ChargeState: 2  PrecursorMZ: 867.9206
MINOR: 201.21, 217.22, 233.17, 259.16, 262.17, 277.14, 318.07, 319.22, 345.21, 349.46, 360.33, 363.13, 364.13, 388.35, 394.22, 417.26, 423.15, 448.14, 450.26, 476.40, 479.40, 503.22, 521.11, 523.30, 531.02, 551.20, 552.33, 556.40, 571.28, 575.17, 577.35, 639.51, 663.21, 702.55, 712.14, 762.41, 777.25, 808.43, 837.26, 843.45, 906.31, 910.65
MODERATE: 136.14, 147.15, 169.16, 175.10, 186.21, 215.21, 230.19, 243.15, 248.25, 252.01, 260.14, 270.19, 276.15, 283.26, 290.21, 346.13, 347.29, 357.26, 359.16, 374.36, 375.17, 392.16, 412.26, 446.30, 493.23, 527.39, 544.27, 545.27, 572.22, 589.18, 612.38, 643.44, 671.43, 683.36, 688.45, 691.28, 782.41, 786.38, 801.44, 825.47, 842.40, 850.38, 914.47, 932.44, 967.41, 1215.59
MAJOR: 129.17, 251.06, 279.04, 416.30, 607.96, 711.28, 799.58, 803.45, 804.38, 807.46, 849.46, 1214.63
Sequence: N(+0.98)YLEPGKEC(+57.02)VQPATK
Conf.: high, 95%
Molecular formula: C75H119N19O26S
Error: -1.6 ppm
Explained intensity: 41%
Backbone bonds with an ion: 11 of 14
Observed mass: 1733.827 Da
Residues the ladder does not order: N1-Y2, P5-G6, K7-E8
Annotation: 129.17 is y1-H2O+, 136.14 is imm(Y), 147.15 is y1+, 230.19 is y2-H2O+, 248.25 is y2+, 251.06 is a2+, 262.17 is b2-NH3+, 279.04 is b2+, 319.22 is y3+, 375.17 is b3-NH3+, 392.16 is b3+, 416.30 is y4+, 417.26 is y4+ 13C, 493.23 is a4+, 503.22 is b4-H2O+, 521.11 is b4+, 531.02 is y9++, 544.27 is y5+, 607.96 is y11++, 643.44 is y6+, 786.38 is b7-NH3+ or y7-NH3+, 803.45 is y7+, 804.38 is y7+ 13C, 914.47 is b8-H2O+ or y8-H2O+, 932.44 is y8+ or b8+, 1214.63 is y11+, 1215.59 is y11+ 13C

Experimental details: Organism(s): Homo sapiens. Recorded for this sample: run type: fraction series; strain: HCCLM3; material: cultured cells; health: hepatocellular carcinoma; medium: DMEM with 10% fetal bovine serum; extract: whole-cell lysate tryptic peptides, high-pH reversed-phase fractionated; fraction: 2. Cleavage enzyme: trypsin. MS2 spectra: HCD, acquired on Q Exactive HF. The fragment scans are low resolution (about ±0.5 m/z).